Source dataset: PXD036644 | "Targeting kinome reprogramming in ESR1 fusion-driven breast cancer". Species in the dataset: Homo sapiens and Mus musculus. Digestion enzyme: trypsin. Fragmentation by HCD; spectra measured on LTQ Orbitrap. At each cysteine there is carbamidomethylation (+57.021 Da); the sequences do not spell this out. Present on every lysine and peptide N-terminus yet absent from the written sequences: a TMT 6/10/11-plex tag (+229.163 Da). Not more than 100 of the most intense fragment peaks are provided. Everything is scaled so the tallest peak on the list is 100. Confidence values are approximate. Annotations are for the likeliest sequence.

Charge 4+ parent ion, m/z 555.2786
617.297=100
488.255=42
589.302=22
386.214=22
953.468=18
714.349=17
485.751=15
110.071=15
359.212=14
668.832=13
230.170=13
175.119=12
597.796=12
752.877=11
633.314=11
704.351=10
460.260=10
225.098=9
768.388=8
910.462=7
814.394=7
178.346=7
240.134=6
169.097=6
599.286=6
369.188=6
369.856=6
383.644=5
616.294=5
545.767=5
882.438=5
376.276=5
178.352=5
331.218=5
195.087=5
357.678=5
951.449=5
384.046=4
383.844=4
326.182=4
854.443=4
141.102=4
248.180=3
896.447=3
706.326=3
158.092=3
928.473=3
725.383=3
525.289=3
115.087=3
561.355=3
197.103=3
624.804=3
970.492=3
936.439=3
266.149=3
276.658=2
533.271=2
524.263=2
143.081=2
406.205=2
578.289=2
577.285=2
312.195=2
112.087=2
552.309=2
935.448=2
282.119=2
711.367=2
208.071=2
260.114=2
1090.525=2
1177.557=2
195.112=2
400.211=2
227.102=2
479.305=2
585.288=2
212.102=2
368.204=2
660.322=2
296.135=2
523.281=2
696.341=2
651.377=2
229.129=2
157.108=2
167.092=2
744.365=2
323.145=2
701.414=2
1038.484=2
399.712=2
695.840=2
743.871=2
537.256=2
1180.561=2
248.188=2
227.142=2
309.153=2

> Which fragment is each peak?
175.12 y1 +R, 386.21 y4 +PGG, 970.49 y9, 485.75 y9^2, 369.86 y10^3 +H, 597.80 y11^2 +S, 633.31 y12^2 +A, 668.83 y13^2 +A, 704.35 y14^2 +A, 752.88 y15^2 +P, 359.21 b1 +E, 488.26 b2 +E, 617.30 b3 +E, 714.35 b4 +P, 882.44 b6 +PA, 953.47 b7 +A, 624.80 b10^2 +ASH, 157.11 y1-18, 158.09 y1-17, 368.20 y4-18, 369.19 y4-17, 525.29 y5-17, 711.37 y6-17, 768.39 y7-17, 896.45 y8-17, 1090.53 y10-17, 545.77 y10-17^2, 1177.56 y11-17, 660.32 y13-17^2, 695.84 y14-17^2, 743.87 y15-18^2, 744.37 y15-17^2, 599.29 b3-18, 696.34 b4-18, 331.22 a1, 460.26 a2, 589.30 a3, 854.44 a6, 115.09 internal-AA-28, 141.10 internal-PA-28, 143.08 internal-AA, 167.09 internal-HG-28, 169.10 internal-PA, 195.09 internal-HG, 195.11 internal-PP, 197.10 internal-SH-28, 212.10 internal-PGG, 225.10 internal-SH, 227.10 internal-EP, 240.13 internal-PAA, 266.15 internal-PPA, 282.12 internal-SHG, 296.14 internal-ASH, 323.15 internal-HGQ, 400.21 internal-GWR, 110.07 imm H, 112.09 imm R-17, 230.17 cleaved tag

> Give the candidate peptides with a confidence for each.
EEEPPAAASHGQGWRPGGR, secure, 99%

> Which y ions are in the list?
y1, y4, y9, y10, y11, y12, y13, y14 and y15.